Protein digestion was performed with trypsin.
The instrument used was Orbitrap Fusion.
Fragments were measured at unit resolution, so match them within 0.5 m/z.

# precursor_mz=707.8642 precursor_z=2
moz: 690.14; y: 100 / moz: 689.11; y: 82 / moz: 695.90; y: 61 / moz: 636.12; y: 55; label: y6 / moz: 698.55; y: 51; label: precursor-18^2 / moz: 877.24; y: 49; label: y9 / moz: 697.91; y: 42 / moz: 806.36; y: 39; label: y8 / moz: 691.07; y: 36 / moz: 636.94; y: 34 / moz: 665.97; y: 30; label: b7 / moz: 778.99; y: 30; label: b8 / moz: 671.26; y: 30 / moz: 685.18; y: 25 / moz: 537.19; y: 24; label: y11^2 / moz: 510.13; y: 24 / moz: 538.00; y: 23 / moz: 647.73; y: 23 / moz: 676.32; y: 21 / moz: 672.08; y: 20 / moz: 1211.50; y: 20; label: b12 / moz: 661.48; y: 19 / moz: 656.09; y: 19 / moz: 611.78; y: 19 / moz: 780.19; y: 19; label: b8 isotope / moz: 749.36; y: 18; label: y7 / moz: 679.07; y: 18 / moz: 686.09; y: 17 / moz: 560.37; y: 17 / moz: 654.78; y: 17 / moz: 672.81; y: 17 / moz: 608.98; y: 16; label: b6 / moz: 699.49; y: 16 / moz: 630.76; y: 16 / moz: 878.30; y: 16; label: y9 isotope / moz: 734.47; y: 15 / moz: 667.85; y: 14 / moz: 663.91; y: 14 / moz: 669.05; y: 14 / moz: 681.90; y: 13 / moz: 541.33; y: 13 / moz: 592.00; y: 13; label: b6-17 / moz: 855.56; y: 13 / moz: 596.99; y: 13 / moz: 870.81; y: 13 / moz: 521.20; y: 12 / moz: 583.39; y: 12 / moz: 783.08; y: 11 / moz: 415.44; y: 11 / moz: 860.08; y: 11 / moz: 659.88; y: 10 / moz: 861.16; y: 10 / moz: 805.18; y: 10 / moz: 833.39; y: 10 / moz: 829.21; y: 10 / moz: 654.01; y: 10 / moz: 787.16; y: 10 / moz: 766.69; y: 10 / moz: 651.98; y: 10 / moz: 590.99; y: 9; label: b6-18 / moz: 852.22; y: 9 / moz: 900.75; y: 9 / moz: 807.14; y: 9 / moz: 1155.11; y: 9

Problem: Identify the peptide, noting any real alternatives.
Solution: (-17.03)-QDDPVAGITALFGK, 0.98